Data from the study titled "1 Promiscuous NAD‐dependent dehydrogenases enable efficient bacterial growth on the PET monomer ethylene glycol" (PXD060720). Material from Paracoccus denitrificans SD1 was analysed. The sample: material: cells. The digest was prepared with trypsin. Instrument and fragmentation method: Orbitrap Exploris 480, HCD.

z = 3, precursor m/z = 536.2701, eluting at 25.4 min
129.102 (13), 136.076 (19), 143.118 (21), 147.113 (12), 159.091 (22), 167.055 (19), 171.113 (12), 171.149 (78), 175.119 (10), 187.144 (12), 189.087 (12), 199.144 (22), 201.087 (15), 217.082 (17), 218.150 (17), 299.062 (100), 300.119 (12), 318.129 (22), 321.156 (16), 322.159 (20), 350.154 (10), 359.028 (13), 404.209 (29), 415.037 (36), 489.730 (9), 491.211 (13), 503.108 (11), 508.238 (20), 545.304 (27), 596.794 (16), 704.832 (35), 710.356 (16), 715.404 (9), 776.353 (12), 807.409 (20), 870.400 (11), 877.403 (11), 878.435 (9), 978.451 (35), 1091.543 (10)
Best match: VVSETITTHEYEAK - high
Mods: none; Calculated monoisotopic mass: 1605.7886 Da; Backbone bonds with an ion: 8 of 13; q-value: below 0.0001; Protein's organism: Paracoccus denitrificans; Measured neutral mass: 1605.788 Da; Stretches of unproven order: S3-E4, H9-E12
What each peak is: 129.102 (y1-H2O); 136.076 (imm(Y)); 147.113 (y1); 171.149 (a2); 199.144 (b2); 218.150 (y2); 300.119 (int(SET-H2O)); 318.129 (int(SET)); 489.730 (y8^2+); 596.794 (y10^2+); 704.832 (y12^2+); 776.353 (y6); 877.403 (y7); 978.451 (y8); 1091.543 (y9)